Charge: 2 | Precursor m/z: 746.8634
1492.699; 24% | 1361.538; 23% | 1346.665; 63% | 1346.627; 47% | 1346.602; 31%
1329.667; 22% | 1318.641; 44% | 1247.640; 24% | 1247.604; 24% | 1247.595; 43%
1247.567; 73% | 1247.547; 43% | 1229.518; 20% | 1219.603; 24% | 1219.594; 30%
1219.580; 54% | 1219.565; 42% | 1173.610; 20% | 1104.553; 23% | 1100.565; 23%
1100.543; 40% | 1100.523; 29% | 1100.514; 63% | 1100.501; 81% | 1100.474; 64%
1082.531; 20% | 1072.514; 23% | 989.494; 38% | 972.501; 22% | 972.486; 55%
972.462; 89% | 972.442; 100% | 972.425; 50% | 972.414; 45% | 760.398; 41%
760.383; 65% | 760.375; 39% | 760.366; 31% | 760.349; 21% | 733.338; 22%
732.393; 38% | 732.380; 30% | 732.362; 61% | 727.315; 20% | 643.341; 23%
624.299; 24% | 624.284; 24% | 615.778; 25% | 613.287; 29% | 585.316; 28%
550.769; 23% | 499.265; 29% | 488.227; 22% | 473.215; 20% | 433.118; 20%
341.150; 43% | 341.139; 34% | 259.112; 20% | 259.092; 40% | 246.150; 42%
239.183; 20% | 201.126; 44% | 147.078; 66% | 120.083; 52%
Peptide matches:
* DLNRNFPDQFVQ (confidence 0.99)
Modifications: none; Error: +1.1 ppm; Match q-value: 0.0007; Protein match: Carboxypeptidase D (CPD, O75976); Residues: 632-643; Measured neutral mass: 1491.712 Da; Order not shown by the fragments: D1-R4, N5-F6, P7-D8
Peak assignments: 972.46 = b_8, 1247.57 = b_10, 147.08 = y_1, 1100.51 = b_9, 1346.67 = b_11, 120.08 = immonium F, 201.13 = a_2, 341.15 = PDQ internal, 246.15 = y_2, 760.38 = b_6, 1219.59 = a_10, 732.38 = a_6, 499.27 = b_4, 615.78 = b_10-NH3 2+, 624.30 = b_10 2+, 550.77 = b_9 2+, 733.34 = y_6

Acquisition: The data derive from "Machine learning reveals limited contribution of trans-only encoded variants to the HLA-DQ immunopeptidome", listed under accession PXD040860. Species of origin: Homo sapiens. The sample: run type: fraction series; strain: IHW09084; material: HLA-homozygous B lymphoblastoid cells; medium: RPMI with 15% fetal bovine serum and sodium pyruvate; extract: HLA-DQ-bound peptides (SPVL3 antibody affinity eluate); fraction: RP-HPLC fraction 21. The analysis was done without digesting the sample with a protease. Acquisition was done on TripleTOF 5600.